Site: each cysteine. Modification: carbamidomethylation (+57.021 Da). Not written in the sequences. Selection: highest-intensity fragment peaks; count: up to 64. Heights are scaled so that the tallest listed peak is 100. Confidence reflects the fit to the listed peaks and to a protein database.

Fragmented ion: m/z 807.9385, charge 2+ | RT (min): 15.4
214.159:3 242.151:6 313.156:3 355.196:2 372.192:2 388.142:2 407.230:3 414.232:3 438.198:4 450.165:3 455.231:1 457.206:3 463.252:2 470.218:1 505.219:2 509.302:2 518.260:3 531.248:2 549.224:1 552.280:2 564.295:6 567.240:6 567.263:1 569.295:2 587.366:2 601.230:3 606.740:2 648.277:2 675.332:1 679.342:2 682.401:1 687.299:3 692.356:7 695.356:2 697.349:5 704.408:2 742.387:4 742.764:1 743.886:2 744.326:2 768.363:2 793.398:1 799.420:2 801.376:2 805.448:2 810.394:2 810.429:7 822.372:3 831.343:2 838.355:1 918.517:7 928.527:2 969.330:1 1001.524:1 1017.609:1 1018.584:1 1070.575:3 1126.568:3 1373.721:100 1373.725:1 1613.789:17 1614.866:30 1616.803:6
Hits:
#1 IQPDGSVLLQTGGTTK | 0.90
Chemical formula: C69H119N19O25
Calculated monoisotopic mass: 1613.8625 Da
Precursor mass error: -0.0 ppm
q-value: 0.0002
Source protein: DUF3472 domain-containing protein (Amuc_1603, B2ULN6)
Protein's organism: Akkermansia muciniphila
Neutral mass: 1613.862 Da
Cleavage: one end was not made by the enzyme
Explained peaks:
| m/z | ion |
|---|---|
| 463.252 | y5 |
| 564.295 | y6 |
| 692.356 | y7 |
| 805.448 | y8 |
| 918.517 | y9 |
| 1017.609 | y10 |
| 509.302 | y10^2 |
| 1373.725 | y14 |
| 242.151 | b2 |
| 697.349 | b7 |
| 810.429 | b8 |
| 675.332 | y7-17 |
| 742.387 | y15-18^2 |
| 679.342 | b7-18 |
| 793.398 | b8-17 |
| 214.159 | a2 |
| 799.420 | precursor-17^2 |
| 1614.866 | precursor |

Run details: Sample: Akkermansia muciniphila ATCC BAA-835. Cell pellets lysed in 8 M urea, reduced, FASP alkylation and trypsin digestion, C18 ZipTip desalting; nanoElute C18 (25 cm Aurora) separation on a timsTOF Pro in positive DDA-PASEF mode; spectral counting (NSAF) quantification. Recorded for this sample: strain: ATCC BAA-835; treatment: monoculture; medium: BHI base medium; material: cell pellet; time: 24 h. Proteolysis was carried out with trypsin. Instrument | timsTOF Pro.